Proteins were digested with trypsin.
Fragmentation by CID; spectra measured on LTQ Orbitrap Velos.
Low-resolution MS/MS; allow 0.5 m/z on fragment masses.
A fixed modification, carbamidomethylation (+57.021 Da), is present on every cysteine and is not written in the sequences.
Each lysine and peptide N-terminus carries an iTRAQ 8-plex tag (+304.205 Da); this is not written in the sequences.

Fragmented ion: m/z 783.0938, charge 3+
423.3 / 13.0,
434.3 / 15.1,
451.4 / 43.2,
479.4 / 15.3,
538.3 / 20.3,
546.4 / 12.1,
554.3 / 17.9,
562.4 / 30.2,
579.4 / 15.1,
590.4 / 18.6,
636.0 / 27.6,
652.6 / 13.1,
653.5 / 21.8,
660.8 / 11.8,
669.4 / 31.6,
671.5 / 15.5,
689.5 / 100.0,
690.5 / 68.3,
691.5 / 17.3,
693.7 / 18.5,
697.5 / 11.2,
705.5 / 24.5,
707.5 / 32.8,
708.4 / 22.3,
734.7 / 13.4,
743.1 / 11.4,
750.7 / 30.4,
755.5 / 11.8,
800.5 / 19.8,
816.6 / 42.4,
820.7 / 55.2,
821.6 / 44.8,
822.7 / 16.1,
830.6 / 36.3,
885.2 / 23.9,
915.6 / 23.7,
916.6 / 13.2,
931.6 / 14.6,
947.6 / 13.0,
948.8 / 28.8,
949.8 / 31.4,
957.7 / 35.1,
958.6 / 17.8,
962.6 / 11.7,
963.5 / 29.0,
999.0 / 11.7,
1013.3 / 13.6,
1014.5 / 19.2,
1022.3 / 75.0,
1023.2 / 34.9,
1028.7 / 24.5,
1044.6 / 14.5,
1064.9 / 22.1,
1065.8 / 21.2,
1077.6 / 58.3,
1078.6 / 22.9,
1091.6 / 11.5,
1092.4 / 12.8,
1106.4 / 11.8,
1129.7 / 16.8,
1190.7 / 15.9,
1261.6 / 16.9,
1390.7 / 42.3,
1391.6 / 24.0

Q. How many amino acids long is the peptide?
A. Its length is 15 residues.

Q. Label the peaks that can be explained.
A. [(451.4, "y_1 +K"), (579.4, "y_2 +Q"), (707.5, "y_3 +Q"), (820.7, "y_4 +I"), (479.4, "y_5^2 +H"), (636.0, "y_8^2 +LAE"), (693.7, "y_9^2 +D"), (434.3, "b_1 +E"), (562.4, "b_2 +Q"), (962.6, "b_6"), (1077.6, "b_7 +D"), (1190.7, "b_8 +L"), (1261.6, "b_9 +A"), (1390.7, "b_10 +E"), (885.2, "b_13^2 +HIQ"), (689.5, "y_3-H2O"), (755.5, "b_11-H2O^2"), (957.7, "y_5 or y_14^2"), (1078.6, "b_7 isotope"), (1391.6, "b_10 isotope")]

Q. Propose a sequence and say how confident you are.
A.
1. EQSELADLAEHIQQK - 99%